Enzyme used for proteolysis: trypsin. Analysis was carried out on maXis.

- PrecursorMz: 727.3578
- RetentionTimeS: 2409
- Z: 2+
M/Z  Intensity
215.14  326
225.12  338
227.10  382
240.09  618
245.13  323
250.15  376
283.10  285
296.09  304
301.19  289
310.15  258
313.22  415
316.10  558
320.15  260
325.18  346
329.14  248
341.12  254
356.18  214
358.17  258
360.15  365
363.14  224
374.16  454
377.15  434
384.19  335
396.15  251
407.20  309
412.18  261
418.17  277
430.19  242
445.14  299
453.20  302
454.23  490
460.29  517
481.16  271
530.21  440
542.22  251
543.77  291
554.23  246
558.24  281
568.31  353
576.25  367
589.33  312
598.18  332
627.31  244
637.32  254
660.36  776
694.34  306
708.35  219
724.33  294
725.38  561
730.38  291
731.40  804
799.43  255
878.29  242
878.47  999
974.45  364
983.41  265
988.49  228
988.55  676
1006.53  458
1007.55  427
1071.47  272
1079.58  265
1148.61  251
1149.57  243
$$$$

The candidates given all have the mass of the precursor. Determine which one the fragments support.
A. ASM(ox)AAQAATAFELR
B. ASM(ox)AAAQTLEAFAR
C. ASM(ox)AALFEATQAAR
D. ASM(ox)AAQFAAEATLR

Option D.

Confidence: 99%
Peak annotations: 377.15 (b_4); 384.19 (b_5-CH4SO); 418.17 (internal-M(ox)AAQ); 460.29 (y_4); 558.24 (b_6-H2O); 576.25 (b_6); 589.33 (y_5); 660.36 (y_6); 731.40 (y_7); 878.47 (y_8); 1006.53 (y_9); 1148.61 (y_11)